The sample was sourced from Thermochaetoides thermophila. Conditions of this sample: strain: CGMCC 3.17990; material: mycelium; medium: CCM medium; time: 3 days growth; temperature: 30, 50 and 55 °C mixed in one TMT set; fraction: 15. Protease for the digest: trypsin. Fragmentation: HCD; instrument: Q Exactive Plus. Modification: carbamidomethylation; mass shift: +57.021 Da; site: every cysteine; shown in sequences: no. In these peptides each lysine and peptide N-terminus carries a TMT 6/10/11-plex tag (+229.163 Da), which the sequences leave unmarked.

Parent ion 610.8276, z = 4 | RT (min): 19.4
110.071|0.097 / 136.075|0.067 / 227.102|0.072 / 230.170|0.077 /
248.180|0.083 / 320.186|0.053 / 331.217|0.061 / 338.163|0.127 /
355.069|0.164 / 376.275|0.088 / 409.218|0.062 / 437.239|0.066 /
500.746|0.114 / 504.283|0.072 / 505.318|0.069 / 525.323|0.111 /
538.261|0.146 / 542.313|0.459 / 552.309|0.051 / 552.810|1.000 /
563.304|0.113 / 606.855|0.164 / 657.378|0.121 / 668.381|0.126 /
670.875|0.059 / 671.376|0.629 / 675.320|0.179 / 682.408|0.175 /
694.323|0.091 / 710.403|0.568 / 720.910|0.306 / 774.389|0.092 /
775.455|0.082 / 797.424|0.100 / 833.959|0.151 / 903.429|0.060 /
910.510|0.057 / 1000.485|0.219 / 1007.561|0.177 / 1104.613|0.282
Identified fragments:
* 110.071 = imm(H)
* 136.075 = imm(Y)
* 230.170 = cleaved tag
* 338.163 = y(5)^2+
* 409.218 = y(3)
* 500.746 = y(8)^2+
* 525.323 = b(5)^2+
* 538.261 = y(4)
* 606.855 = b(6)^2+
* 671.376 = b(7)^2+
* 675.320 = y(5)
* 720.910 = b(8)^2+
* 774.389 = y(6)
* 833.959 = b(10)^2+
* 903.429 = y(7)
* 1000.485 = y(8)
Proposed sequence: LKEYGYEVPEVHEAYR (0.99)
PTMs: only the fixed ones
Calculated mass: 2439.2840 Da
Cleavages seen: 9 of 15
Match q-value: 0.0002
Organism: Chaetomium thermophilum